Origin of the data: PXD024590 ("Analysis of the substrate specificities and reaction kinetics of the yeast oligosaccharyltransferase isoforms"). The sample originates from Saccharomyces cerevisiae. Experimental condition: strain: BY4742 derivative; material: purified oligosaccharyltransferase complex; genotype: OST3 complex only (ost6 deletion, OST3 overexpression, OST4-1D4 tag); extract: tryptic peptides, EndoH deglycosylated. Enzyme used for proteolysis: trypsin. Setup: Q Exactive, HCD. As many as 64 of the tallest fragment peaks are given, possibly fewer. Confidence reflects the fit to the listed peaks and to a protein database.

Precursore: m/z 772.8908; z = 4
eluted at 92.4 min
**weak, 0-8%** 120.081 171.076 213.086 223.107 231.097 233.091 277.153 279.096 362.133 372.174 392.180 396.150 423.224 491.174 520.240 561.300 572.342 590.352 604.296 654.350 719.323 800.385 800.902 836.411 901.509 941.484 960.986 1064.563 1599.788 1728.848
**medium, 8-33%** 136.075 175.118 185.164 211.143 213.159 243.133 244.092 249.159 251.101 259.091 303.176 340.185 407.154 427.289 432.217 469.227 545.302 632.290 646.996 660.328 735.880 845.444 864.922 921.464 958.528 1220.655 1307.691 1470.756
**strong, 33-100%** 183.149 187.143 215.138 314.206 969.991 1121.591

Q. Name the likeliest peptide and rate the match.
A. TLVLYDQSTEPLEEYSVYLK[+57.0215]DLEQR
Confidence: 90%
Alternative assignments: none in contention

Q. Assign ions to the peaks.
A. y1 175.118 | y2 303.176 | y3 432.217 | y4 545.302 | y5 660.328 | y6 845.444 | y6 2+ 423.224 | y7 958.528 | y8 1121.591 | y8 2+ 561.300 | y9 1220.655 | y10 1307.691 | y10 2+ 654.350 | y11 1470.756 | y11 2+ 735.880 | y12 1599.788 | y13 1728.848 | y13 2+ 864.922 | y14 2+ 921.464 | y15 2+ 969.991 | y15 3+ 646.996 | b2 215.138 | b3 314.206 | b4 427.289 | b5 590.352 | y15-H2O 2+ 960.986 | b5-H2O 572.342 | a2 187.143 | internal PL-CO 183.149 | internal LV-CO 185.164 | internal PL 211.143 | internal TE-H2O 213.086 | internal LV 213.159 | internal YS-CO 223.107 | internal TE 231.097 | internal YS-H2O 233.091 | internal LE 243.133 | internal DQ 244.092 | internal LY-CO 249.159 | internal YS 251.101 | internal EE 259.091 | internal LY 277.153 | internal YD 279.096 | internal EPL 340.185 | internal LEE 372.174 | internal LYD 392.180 | internal YDQ 407.154 | internal EPLE 469.227 | internal LYDQ 520.240 | internal PLEEY 632.290 | internal PLEEYS 719.323 | immonium Y 136.075

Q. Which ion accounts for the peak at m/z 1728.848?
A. m/z 1728.848: y13, the last 13 residues (EEYSVYLKDLEQR), charge 1+.

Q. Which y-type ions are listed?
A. y1, y2, y3, y4, y5, y6, y7, y8, y9, y10, y11, y12, y13, y14 and y15.

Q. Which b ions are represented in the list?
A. b2, b3, b4 and b5.

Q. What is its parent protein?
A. Dolichyl-diphosphooligosaccharide--protein glycosyltransferase subunit WBP1 (WBP1, P33767), residues 26 to 50.